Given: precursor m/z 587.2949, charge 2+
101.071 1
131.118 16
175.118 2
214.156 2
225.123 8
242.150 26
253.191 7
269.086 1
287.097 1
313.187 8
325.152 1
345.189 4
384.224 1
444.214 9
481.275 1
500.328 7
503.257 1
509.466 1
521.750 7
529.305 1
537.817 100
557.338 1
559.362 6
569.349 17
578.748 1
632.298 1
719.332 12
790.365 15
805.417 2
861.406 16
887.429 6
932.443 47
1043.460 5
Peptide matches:
  LQAAASEEQAR - 99%
PTMs: none
Chemical formula: C47H80N16O19
Theoretical neutral mass: 1172.5786 Da
Error: -2.8 ppm
Explained intensity: 44%
Backbone bonds with an ion: 7 of 10
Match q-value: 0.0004
Protein: Delayed-rectifier potassium channel regulatory subunit KCNS1 (Kcns1, O35173)
Position in protein: 48-58
Taxon: Mus musculus
Order taken from the database: L1-Q2, E8-A10
Annotated peaks:
101.071 1 Imm-Q
131.118 16 unassigned
175.118 2 y1
214.156 2 a2
225.123 8 b2-NH3
242.150 26 b2
253.191 7 unassigned
269.086 1 unassigned
287.097 1 unassigned
313.187 8 b3
325.152 1 unassigned
345.189 4 unassigned
384.224 1 b4
444.214 9 unassigned
481.275 1 unassigned
500.328 7 unassigned
503.257 1 y4
509.466 1 unassigned
521.750 7 y10-H2O++
529.305 1 unassigned
537.817 100 unassigned
557.338 1 unassigned
559.362 6 unassigned
569.349 17 unassigned
578.748 1 unassigned
632.298 1 y5
719.332 12 y6
790.365 15 y7
805.417 2 unassigned
861.406 16 y8
887.429 6 unassigned
932.443 47 y9
1043.460 5 unassigned

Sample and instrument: organism=Mus musculus. The sample: material: brain. Protein digestion was performed with trypsin. These spectra were measured on Q Exactive.